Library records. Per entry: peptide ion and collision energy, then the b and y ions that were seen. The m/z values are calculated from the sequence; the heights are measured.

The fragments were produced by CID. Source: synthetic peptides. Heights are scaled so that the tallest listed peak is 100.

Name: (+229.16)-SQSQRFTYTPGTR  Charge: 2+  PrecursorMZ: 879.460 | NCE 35
#1 276.17/2% <y2>
#2 317.20/15% <b1>
#3 430.24/93% <y4>
#4 445.26/22% <b2>
#5 471.74/9% <y8(2+)>
#6 531.29/27% <y5>
#7 532.29/18% <b3>
#8 532.79/5% <b7(2+)>
#9 613.82/18% <y10(2+)>
#10 657.33/20% <y11(2+)>
#11 660.35/20% <b4>
#12 664.84/44% <b9(2+)>
#13 694.35/27% <y6>
#14 713.37/2% <b10(2+)>
#15 721.36/13% <y12(2+)>
#16 741.88/29% <b11(2+)>
#17 792.40/100% <b12(2+)>
#18 795.40/35% <y7>
#19 816.45/60% <b5>
#20 942.47/67% <y8>
#21 963.52/11% <b6>
#22 1064.57/20% <b7>
#23 1098.57/4% <y9>
#24 1226.63/5% <y10>
#25 1227.63/38% <b8>
#26 1313.66/5% <y11>
#27 1328.68/91% <b9>
#28 1425.73/5% <b10>
#29 1441.72/4% <y12>
#30 1482.75/7% <b11>
#31 1583.80/65% <b12>

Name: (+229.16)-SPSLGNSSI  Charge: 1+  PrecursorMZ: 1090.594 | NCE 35
#1 317.20/5% <b1>
#2 477.23/1% <y5>
#3 501.29/17% <b3>
#4 590.31/7% <y6>
#5 614.37/22% <b4>
#6 671.39/17% <b5>
#7 677.35/2% <y7>
#8 774.40/100% <y8>
#9 785.44/38% <b6>
#10 872.47/36% <b7>
#11 959.50/43% <b8>

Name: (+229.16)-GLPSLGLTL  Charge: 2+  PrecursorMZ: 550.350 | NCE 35
#1 233.15/45% <y2>
#2 400.28/16% <b2>
#3 403.26/6% <y4>
#4 516.34/6% <y5>
#5 584.36/6% <b4>
#6 697.44/13% <b5>
#7 700.42/6% <y7>
#8 754.47/16% <b6>
#9 867.55/100% <b7>

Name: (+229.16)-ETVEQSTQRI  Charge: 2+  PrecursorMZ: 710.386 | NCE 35
#1 288.20/1% <y2>
#2 359.21/17% <b1>
#3 416.26/5% <y3>
#4 460.26/12% <b2>
#5 517.31/5% <y4>
#6 531.28/5% <y9(2+)>
#7 559.33/21% <b3>
#8 604.34/9% <y5>
#9 644.84/66% <b9(2+)>
#10 688.37/100% <b4>
#11 732.40/40% <y6>
#12 816.43/20% <b5>
#13 861.44/15% <y7>
#14 903.46/13% <b6>
#15 960.51/13% <y8>
#16 1004.51/9% <b7>
#17 1061.56/27% <y9>
#18 1132.57/8% <b8>

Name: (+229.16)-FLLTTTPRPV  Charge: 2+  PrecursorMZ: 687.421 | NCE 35
#1 215.14/4% <y2>
#2 377.24/29% <b1>
#3 442.76/1% <y8(2+)>
#4 468.29/14% <y4>
#5 490.32/34% <b2>
#6 569.34/7% <y5>
#7 580.36/100% <b8(2+)>
#8 603.41/30% <b3>
#9 628.88/6% <b9(2+)>
#10 670.39/16% <y6>
#11 704.45/11% <b4>
#12 771.44/34% <y7>
#13 805.50/9% <b5>
#14 884.52/36% <y8>
#15 906.55/21% <b6>
#16 997.60/34% <y9>